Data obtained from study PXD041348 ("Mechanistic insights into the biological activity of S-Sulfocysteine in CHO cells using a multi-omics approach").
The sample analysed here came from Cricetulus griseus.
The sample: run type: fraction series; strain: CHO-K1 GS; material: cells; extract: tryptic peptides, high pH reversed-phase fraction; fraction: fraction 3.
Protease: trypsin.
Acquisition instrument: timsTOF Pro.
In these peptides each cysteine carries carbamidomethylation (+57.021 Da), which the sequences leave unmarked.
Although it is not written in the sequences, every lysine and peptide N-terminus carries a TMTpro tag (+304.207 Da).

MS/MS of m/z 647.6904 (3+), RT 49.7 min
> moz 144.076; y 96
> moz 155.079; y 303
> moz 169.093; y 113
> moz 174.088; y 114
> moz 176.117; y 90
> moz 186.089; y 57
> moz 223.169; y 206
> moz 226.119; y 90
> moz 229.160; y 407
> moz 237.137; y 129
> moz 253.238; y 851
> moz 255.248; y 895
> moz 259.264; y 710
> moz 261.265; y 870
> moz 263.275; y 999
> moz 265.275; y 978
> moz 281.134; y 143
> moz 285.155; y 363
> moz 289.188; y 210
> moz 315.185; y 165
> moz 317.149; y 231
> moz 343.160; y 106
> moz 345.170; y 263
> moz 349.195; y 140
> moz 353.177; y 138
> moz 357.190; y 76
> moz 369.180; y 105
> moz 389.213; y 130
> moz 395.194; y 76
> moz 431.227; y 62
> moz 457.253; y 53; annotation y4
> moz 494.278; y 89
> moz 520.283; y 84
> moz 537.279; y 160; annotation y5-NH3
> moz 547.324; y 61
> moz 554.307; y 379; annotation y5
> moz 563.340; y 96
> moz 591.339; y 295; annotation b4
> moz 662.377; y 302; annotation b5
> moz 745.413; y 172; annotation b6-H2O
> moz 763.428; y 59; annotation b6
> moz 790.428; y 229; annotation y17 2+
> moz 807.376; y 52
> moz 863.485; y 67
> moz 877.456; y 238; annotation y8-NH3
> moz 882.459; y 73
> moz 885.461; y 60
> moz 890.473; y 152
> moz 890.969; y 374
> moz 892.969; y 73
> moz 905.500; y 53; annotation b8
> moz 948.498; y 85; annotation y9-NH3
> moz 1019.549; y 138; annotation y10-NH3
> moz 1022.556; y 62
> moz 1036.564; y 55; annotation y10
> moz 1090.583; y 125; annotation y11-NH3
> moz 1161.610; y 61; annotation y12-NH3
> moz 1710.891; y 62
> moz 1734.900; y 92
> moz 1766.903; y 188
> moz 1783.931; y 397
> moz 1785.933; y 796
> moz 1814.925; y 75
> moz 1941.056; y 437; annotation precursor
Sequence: GASAATAAAASPRPPQGR [fairly confident, 90%]
Chemical formula: C75[13C]7H138N26[15N]2O26
Precursor mass error: -1.0 ppm
Matched intensity: 19%
Precursor neutral mass: 1940.049 Da
Order not fixed by the main ion series: A2-A4, A9-R13, P15-R18